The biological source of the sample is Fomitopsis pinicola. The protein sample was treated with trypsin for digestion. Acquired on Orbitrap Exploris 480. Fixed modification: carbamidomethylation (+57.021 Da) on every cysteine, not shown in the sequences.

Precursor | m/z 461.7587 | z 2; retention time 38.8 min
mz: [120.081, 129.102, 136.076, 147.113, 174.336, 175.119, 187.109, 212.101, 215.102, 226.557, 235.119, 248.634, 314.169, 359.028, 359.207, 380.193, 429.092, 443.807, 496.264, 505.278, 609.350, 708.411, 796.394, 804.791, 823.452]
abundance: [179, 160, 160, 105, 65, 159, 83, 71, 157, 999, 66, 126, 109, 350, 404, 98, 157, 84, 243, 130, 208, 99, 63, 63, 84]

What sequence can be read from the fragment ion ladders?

Precursor m/z 461.7587 at 2+ works out to 921.503 Da neutral mass.

y series, read from the C-terminus, beginning at water plus a proton (19.018):
y1 175.119: +156.101 = R
y3 359.207: +184.088 = a gap consistent with P + S
y4 496.264: +137.057 = H
y5 609.350: +113.086 = L/I
y6 708.411: +99.061 = V
y7 823.452: +115.041 = D
The gap from the last y ion to the whole peptide (MH+) is 99.06, which corresponds to V

The b series is read from the N-terminus and starts from a proton (1.007):
b2 215.102: +214.095 = a gap consistent with D + V
b3 314.169: +99.067 = V

Result: VDVLH<gap 184.088>R, incomplete where a mass is shown. Read L as L or I.

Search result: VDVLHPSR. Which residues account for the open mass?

184.088 Da is PS, whose residues add up to 184.085.
Calculated mass 921.503 Da; observed 921.503 Da.

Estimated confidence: almost certain
Annotation:
y1 175.119
a2 187.109
b2 215.102
y4(2+) 248.634
b3 314.169
y3 359.207
y4 496.264
y5 609.350
y6 708.411
y7 823.452